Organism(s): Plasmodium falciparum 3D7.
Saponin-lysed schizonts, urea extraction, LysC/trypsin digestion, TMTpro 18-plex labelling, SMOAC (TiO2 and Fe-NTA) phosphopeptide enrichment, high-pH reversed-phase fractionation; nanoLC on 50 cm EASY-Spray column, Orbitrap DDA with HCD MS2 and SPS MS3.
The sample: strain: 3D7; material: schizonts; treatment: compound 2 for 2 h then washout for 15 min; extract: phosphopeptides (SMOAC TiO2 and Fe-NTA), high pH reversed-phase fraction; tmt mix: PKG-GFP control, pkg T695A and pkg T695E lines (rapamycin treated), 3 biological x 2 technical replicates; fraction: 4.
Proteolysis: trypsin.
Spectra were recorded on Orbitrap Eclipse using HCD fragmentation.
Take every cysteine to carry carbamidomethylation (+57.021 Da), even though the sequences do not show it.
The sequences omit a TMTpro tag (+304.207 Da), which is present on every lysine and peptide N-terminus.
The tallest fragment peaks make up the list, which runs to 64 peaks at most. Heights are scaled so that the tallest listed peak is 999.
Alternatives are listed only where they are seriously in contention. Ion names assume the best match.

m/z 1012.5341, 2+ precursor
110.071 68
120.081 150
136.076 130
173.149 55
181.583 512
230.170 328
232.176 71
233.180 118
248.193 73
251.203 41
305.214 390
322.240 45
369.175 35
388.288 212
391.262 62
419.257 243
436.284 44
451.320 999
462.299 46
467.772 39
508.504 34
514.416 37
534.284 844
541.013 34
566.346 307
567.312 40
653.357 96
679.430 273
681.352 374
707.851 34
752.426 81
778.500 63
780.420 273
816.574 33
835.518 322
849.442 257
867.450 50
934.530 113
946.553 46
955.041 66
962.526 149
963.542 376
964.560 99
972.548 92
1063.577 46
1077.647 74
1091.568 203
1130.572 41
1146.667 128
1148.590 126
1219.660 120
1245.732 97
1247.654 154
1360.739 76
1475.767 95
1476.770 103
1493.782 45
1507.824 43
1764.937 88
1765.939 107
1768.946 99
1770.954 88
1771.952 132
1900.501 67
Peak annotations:
mz,ion
451.320,y1 +K
566.346,y2 +D
679.430,y3 +L
778.500,y4 +V
835.518,y5 +G
964.560,y6 +E
1077.647,y7 +L
419.257,b1 +N
534.284,b2 +D
681.352,b3 +F
780.420,b4 +V
946.553,y6-18
1146.667,y8-98
1245.732,y9-98
1507.824,y11-98
849.442,b5-98
962.526,b6-98
1091.568,b7-98
1148.590,b8-98
1247.654,b9-98
1360.739,b10-98
1475.767,b11-98
391.262,a1
653.357,a3
752.426,a4
963.542,parent-98^2+
120.081,Imm-F
305.214,cleaved tag
1476.770,b11-98 13C
Best candidate: NDFVS[+79.9663]LEGVLDK
Probability correct: 99%
Monoisotopic mass: 2023.0524 Da
Explained intensity: 67%
Bonds covered: 11 of 11
Protein: Uncharacterized protein (PF3D7_0108300, Q8I259)
Location: 252-263
Precursor neutral mass: 2023.054 Da
Order taken from the database: none